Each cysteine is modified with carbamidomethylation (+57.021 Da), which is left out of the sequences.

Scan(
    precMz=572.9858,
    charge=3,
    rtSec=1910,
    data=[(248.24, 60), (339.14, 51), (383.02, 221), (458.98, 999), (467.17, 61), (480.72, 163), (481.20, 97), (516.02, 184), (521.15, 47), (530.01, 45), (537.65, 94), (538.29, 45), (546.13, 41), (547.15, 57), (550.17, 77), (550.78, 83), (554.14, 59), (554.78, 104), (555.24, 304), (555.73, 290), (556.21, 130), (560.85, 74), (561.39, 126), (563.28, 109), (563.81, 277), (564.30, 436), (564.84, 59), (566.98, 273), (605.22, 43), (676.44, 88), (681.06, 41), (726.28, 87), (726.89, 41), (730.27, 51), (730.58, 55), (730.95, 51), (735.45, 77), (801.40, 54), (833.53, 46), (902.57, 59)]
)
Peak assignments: y2+ = 248.24 | b4-H2O+ = 467.17 | b10-H2O++ = 555.73 | b10++ = 564.30 | prec-H2O+++ = 566.98 | y6+ = 676.44 | y12++ = 681.06 | y13++ = 730.58 | b13++ = 735.45
Sequences that fit:
* EKVQKGEELSVIETK (confidence 90%)
Mods: none | Formula: C74H129N19O27 | Theoretical neutral mass: 1715.9305 Da | Precursor error: +2.9 ppm | Matched intensity: 26% | Bonds covered: 5 of 14 | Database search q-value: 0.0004

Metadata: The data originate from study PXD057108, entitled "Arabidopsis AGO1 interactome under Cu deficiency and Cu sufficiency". The biological material was derived from Arabidopsis thaliana. Sample conditions: strain: Col-0; material: seedlings; time: 12 days growth; extract: Strep-Tactin affinity purification of TST-AGO1 complexes. The digesting enzyme was trypsin. The measurements used Orbitrap Fusion as the mass spectrometer and CID for fragmentation. Fragments were measured at unit resolution, so match them within 0.5 m/z.